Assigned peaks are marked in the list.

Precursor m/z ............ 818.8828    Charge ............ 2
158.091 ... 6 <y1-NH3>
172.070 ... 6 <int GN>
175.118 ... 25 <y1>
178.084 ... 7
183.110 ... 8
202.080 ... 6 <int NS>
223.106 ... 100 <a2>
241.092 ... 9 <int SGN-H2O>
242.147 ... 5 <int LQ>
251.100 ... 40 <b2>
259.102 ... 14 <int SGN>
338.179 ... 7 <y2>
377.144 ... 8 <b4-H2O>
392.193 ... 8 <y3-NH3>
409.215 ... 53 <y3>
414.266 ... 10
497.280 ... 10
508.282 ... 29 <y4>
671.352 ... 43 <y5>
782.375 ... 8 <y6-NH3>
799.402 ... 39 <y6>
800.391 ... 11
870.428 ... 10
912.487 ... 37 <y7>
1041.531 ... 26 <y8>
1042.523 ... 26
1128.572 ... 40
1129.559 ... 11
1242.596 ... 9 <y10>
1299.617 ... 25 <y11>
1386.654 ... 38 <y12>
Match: SYSGNSELQYVAYR (0.99)
Share of listed intensity explained: 80%
Order not shown by the fragments: S1-Y2, N5-S6

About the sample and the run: Cleavage enzyme: trypsin. Data were collected on Q Exactive.